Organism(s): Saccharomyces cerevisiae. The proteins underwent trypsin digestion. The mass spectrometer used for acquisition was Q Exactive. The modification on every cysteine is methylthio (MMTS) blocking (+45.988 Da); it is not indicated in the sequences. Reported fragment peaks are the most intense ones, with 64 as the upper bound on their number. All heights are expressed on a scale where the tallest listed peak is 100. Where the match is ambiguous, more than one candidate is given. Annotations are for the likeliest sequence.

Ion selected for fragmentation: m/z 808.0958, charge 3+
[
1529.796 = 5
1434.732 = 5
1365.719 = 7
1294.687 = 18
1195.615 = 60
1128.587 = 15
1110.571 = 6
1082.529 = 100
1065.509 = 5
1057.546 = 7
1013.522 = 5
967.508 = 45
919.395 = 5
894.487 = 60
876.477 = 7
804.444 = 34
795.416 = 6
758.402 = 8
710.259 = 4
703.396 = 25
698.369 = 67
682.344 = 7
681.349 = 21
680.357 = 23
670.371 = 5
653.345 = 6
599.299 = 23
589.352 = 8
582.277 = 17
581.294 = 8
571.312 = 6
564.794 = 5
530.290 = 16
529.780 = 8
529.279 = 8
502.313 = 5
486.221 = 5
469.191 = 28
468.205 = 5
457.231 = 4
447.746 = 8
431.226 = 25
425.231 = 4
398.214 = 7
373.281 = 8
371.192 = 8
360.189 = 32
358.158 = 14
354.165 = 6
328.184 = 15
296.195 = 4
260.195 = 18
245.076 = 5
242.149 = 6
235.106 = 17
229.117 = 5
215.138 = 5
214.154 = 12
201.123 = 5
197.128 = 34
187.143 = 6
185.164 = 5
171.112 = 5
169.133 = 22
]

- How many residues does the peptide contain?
  Peptide length = 21 residues.

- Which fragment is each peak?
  {"internal-VP-CO": 169.13, "internal-AV": 171.11, "y3++": 187.14, "internal-VP": 197.13, "internal-DL-CO": 201.12, "a2+": 214.15, "internal-DL": 229.12, "internal-YA": 235.11, "b2+": 242.15, "internal-ED": 245.08, "y2+": 260.20, "internal-VPV": 296.20, "internal-DLV": 328.18, "b3-NH3+": 354.17, "internal-IED": 358.16, "internal-PVY": 360.19, "b3+": 371.19, "y3+": 373.28, "internal-PVYA": 431.23, "b4-H2O+": 468.21, "b4-NH3+": 469.19, "b4+": 486.22, "b5-H2O+": 581.29, "b5-NH3+": 582.28, "y5+": 589.35, "b5+": 599.30, "a6+": 670.37, "b6-H2O+": 680.36, "b6-NH3+": 681.35, "b6+": 698.37, "y6+": 703.40, "b7+": 795.42, "y7+": 804.44, "b8-H2O+": 876.48, "b8+": 894.49, "y8+": 967.51, "b9+": 1057.55, "y9-NH3+": 1065.51, "y9+": 1082.53, "b10-H2O+": 1110.57, "b10+": 1128.59, "y10+": 1195.62, "y11+": 1294.69, "y12+": 1365.72}

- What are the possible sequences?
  {"QIEDLVPVYAVLDYTNSEIIK": "99%"}

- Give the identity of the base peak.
  It is y9+ at m/z 1082.529: the last 9 residues (DYTNSEIIK), charge 1+.

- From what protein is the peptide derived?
  Acetolactate synthase small subunit, mitochondrial (ILV6, P25605), residues 138 to 158.